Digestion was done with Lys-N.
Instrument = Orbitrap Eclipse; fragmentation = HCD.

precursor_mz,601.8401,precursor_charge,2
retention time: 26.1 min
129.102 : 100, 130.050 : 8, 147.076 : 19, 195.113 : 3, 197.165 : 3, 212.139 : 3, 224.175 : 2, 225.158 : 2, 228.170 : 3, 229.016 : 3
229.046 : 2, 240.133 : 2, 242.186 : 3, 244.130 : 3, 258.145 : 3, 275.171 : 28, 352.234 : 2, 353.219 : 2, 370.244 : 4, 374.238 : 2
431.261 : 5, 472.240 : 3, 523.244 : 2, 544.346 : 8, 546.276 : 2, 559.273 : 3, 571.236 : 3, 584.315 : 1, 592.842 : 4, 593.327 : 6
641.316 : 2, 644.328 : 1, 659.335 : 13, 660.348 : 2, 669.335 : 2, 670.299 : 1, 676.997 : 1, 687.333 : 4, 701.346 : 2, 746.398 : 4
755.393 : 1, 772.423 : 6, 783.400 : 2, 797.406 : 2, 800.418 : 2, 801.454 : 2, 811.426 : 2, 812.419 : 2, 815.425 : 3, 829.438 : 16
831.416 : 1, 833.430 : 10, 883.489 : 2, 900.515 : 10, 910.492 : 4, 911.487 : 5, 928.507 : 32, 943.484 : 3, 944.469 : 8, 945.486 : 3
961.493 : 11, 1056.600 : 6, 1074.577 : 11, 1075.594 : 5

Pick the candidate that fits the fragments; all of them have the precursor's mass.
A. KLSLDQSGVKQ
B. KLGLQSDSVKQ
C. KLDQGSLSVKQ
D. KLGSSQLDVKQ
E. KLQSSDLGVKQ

KLQSSDLGVKQ, choice E.

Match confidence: 0.99
Peak assignments: 130.050 is y1-NH3 | 147.076 is y1 | 224.175 is b2-H2O | 225.158 is b2-NH3 | 228.170 is internal-VK | 242.186 is b2 | 258.145 is y2-NH3 | 275.171 is y2 | 352.234 is b3-H2O | 353.219 is b3-NH3 | 370.244 is b3 | 374.238 is y3 | 431.261 is y4 | 472.240 is y9-H2O^2+ | 544.346 is y5 | 593.327 is precursor-NH3^2+ | 659.335 is b6 | 746.398 is y7 | 755.393 is b7-NH3 | 772.423 is b7 | 811.426 is b8-H2O | 812.419 is b8-NH3 | 815.425 is y8-H2O | 829.438 is b8 | 833.430 is y8 | 900.515 is a9 | 910.492 is b9-H2O | 911.487 is b9-NH3 | 928.507 is b9 | 943.484 is y9-H2O | 944.469 is y9-NH3 | 961.493 is y9 | 1056.600 is b10 | 1074.577 is y10